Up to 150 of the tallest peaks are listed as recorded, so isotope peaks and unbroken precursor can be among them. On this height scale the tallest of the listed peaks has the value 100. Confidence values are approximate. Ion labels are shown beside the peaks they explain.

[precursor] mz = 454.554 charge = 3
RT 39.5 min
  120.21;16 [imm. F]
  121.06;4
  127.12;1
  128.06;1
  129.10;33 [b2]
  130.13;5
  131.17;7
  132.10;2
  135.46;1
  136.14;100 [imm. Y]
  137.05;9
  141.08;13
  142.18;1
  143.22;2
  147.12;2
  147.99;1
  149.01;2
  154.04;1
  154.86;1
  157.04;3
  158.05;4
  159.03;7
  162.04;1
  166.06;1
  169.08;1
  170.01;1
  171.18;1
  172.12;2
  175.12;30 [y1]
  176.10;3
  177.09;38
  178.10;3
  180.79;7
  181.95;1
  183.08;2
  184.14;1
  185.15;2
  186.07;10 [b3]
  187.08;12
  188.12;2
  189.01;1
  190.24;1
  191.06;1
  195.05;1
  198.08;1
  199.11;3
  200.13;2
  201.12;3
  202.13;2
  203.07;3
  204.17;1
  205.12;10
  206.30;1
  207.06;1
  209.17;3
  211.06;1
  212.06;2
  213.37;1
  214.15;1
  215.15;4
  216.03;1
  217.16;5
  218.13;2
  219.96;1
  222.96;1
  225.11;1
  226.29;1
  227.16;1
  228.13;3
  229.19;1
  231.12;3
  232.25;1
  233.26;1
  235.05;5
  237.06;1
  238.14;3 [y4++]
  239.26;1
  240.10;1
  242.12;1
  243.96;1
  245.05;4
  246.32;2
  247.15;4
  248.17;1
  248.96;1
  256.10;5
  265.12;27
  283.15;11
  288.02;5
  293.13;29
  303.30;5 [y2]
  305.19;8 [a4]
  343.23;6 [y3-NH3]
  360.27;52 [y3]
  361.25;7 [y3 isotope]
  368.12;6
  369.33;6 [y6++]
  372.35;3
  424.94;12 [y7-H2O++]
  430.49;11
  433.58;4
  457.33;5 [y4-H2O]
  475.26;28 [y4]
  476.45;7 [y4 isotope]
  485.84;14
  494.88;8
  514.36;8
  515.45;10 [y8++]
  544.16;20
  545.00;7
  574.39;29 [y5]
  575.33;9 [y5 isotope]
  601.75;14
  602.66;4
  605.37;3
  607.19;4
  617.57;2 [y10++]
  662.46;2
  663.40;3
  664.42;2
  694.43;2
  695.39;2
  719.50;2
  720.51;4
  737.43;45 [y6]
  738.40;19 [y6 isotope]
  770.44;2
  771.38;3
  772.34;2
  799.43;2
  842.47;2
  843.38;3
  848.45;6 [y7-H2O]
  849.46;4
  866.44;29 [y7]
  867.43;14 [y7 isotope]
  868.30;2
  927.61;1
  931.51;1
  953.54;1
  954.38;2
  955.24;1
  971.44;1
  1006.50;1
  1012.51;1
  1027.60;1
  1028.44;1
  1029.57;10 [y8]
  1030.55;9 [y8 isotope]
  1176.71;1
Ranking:
#1 GAGFYEYVDGKR - 99%
Molecular formula: C62H88N16O19; Theoretical neutral mass: 1360.6412 Da; Intensity explained: 53%; Cleavages seen: 10 of 11; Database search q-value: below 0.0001; Protein match: 3-hydroxyacyl-CoA dehydrogenase (MSMEG_5720, A0R465); Species: Mycolicibacterium smegmatis; Precursor neutral mass: 1360.640 Da; Residues whose order the peaks leave open: G1-A2

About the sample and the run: The sample was sourced from Mycolicibacterium smegmatis. Recorded for this sample: material: whole cells; medium: Middlebrook 7H9; time: mid-exponential phase (OD600 0.8); genotype: wild type. Protease: trypsin. What were the spectra measured on? Orbitrap Fusion. Fragment tolerance: 0.5 m/z.